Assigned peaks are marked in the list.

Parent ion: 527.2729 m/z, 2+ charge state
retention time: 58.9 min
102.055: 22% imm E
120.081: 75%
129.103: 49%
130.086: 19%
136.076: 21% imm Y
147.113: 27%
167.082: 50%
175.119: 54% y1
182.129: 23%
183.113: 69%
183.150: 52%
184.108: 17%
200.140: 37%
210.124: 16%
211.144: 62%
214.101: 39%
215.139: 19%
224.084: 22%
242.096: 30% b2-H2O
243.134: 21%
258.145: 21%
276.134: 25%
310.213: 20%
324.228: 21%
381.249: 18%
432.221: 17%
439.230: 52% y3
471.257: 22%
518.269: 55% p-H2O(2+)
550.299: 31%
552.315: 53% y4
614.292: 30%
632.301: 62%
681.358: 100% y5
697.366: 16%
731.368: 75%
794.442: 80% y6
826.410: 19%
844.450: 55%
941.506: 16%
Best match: QMIEIYTR
Certainty: 99%
Modifications: none; Molecular formula: C46H76N12O14S; Theoretical neutral mass: 1052.5325 Da; Precursor error: -1.2 ppm; Intensity explained: 31%; Stretches of unproven order: Q1-M2, Y6-T7
Probably co-isolated: LPLVAEAADR, 2+, precursor 527.80. Ions: b2 211.144, b3 324.228, y4 432.221, y6 632.301, y7 731.368, y8 844.450, y9 941.506

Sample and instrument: Experimental condition: organism: Arabidopsis thaliana; strain: Col-0; material: purified chloroplasts from rosette leaves; time: about 9 weeks after sowing; medium: potting mix, short day (10 h light); extract: PreOmics iST lysis, S-trap tryptic digest. The peptides result from digestion with trypsin. Which instrument and fragmentation? Q Exactive HF and HCD.